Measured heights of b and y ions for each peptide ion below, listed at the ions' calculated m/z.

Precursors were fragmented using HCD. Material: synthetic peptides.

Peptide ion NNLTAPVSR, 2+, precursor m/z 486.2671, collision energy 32
175.12  7% <y1>
229.09  59% <b2>
229.64  4% <y4²⁺>
262.15  3% <y2>
265.16  1% <y5²⁺>
342.18  18% <b3>
361.22  2% <y3>
429.25  1% <y8²⁺>
443.22  2% <b4>
458.27  56% <y4>
514.26  1% <b5>
529.31  52% <y5>
630.36  100% <y6>
743.44  36% <y7>
857.48  12% <y8>

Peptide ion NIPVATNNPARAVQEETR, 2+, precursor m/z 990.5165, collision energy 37
175.12  52% <y1>
228.13  26% <b2>
276.17  100% <y2>
325.19  18% <b3>
405.21  23% <y3>
534.25  9% <y4>
662.31  18% <y5>
761.38  12% <y6>
832.42  34% <y7>
876.95  40% <y16²⁺>
933.50  11% <y17²⁺>

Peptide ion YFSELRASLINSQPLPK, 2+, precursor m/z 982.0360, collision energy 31
147.11  9% <y1>
244.17  100% <y2>
311.14  4% <b2>
454.30  38% <y4>
647.84  7% <b11²⁺>
691.36  9% <b12²⁺>
718.93  7% <y13²⁺>
755.39  7% <b13²⁺>
783.44  9% <y7>
783.45  9% <y14²⁺>
803.91  6% <b14²⁺>
896.52  3% <y8>
954.47  7% <b8>
1067.55  10% <b9>
1167.67  3% <y11>
1180.64  15% <b10>
1294.68  7% <b11>
1381.71  7% <b12>
1509.77  34% <b13>
1719.91  27% <b15>

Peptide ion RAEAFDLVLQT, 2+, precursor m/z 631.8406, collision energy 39
120.07  8% <y1>
228.15  2% <b2>
248.12  8% <y2>
288.15  1% <b5²⁺>
345.66  2% <b6²⁺>
357.19  5% <b3>
361.21  1% <y3>
402.21  1% <b7²⁺>
428.23  5% <b4>
575.29  4% <b5>
690.32  100% <b6>
803.40  53% <b7>
902.47  33% <b8>
1015.56  6% <b9>
1143.62  1% <b10>

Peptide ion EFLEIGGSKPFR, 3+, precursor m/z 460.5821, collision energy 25
175.12  2% <y1>
210.12  1% <y3²⁺>
274.17  1% <y4²⁺>
277.12  4% <b2>
317.69  1% <y5²⁺>
322.19  1% <y2>
346.20  5% <y6²⁺>
374.71  75% <y7²⁺>
390.20  1% <b3>
419.24  13% <y3>
431.25  93% <y8²⁺>
495.77  100% <y9²⁺>
547.34  1% <y4>
552.31  71% <y10²⁺>
625.85  5% <y11²⁺>
634.37  2% <y5>
691.39  3% <y6>
748.41  16% <y7>
861.49  5% <y8>
990.54  1% <y9>

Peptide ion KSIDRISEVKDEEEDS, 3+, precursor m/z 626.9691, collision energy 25
106.05  17% <y1>
216.13  2% <b2>
221.08  26% <y2>
300.68  2% <b5²⁺>
350.12  5% <y3>
357.22  2% <b6²⁺>
400.73  1% <b7²⁺>
444.25  3% <b4>
465.26  6% <b8²⁺>
479.16  2% <y4>
514.79  8% <b9²⁺>
578.84  5% <b10²⁺>
608.20  2% <y5>
636.35  12% <b11²⁺>
700.87  8% <b12²⁺>
718.33  6% <y12²⁺>
723.23  1% <y6>
765.39  16% <b13²⁺>
775.84  4% <y13²⁺>
829.92  34% <b14²⁺>
832.39  19% <y14²⁺>
851.33  3% <y7>
875.90  100% <y15²⁺>
887.43  29% <b15²⁺>
950.39  2% <y8>
1028.57  3% <b9>

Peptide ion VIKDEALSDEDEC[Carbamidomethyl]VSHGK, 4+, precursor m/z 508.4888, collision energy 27
147.11  4% <y1>
204.13  9% <y2>
213.16  7% <b2>
328.68  6% <b6²⁺>
341.19  5% <y3>
344.17  3% <y6²⁺>
385.23  3% <b7²⁺>
392.49  1% <y10³⁺>
408.69  2% <y7²⁺>
421.50  8% <y11³⁺>
428.23  18% <y4>
428.74  1% <b8²⁺>
456.28  1% <b4>
459.20  4% <y12³⁺>
466.20  8% <y8²⁺>
527.29  9% <y5>
530.72  21% <y9²⁺>
585.32  6% <b5>
588.24  28% <y10²⁺>
606.93  21% <y16³⁺>
608.29  2% <b11²⁺>
631.75  100% <y11²⁺>
644.63  20% <y17³⁺>
656.36  53% <b6>
687.32  11% <y6>
688.29  16% <y12²⁺>
769.45  8% <b7>
816.37  7% <y7>
845.85  7% <y15²⁺>
931.39  9% <y8>
1060.44  4% <y9>
1262.50  1% <y11>

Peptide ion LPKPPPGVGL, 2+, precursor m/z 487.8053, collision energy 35
132.10  32% <y1>
189.12  58% <y2>
211.14  9% <b2>
267.18  2% <b5²⁺>
288.19  4% <y3>
339.24  10% <b3>
344.21  3% <b7²⁺>
345.21  3% <y4>
393.75  3% <b8²⁺>
422.26  3% <b9²⁺>
431.26  13% <y9²⁺>
436.29  5% <b4>
442.27  15% <y5>
533.34  4% <b5>
539.32  38% <y6>
636.37  100% <y7>
687.42  25% <b7>
764.47  17% <y8>
786.49  15% <b8>
843.51  7% <b9>
861.52  15% <y9>

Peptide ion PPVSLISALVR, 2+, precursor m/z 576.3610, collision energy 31
175.12  25% <y1>
195.11  14% <b2>
294.18  26% <b3>
381.21  13% <b4>
458.31  8% <y4>
494.30  12% <b5>
527.83  100% <y10²⁺>
545.34  39% <y5>
607.38  7% <b6>
658.42  37% <y6>
765.45  7% <b8>
771.51  17% <y7>
858.54  92% <y8>
878.53  11% <b9>
957.61  40% <y9>
1054.66  55% <y10>

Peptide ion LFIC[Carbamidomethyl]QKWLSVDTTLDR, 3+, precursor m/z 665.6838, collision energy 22
175.12  7% <y1>
261.16  100% <b2>
290.15  4% <y2>
374.24  21% <b3>
403.23  8% <y3>
410.21  4% <y7²⁺>
453.73  9% <y8²⁺>
488.76  23% <b7²⁺>
504.28  19% <y4>
510.27  5% <y9²⁺>
534.27  5% <b4>
545.30  24% <b8²⁺>
588.82  18% <b9²⁺>
603.31  4% <y10²⁺>
605.33  26% <y5>
638.35  14% <b10²⁺>
662.33  14% <b5>
667.36  7% <y11²⁺>
695.86  21% <b11²⁺>
720.35  73% <y6>
731.39  8% <y12²⁺>
790.43  7% <b6>
811.40  60% <y13²⁺>
819.42  25% <y7>
906.45  47% <y8>
941.48  20% <y15²⁺>
976.51  8% <b7>
1019.54  9% <y9>
1089.59  8% <b8>
1176.62  5% <b9>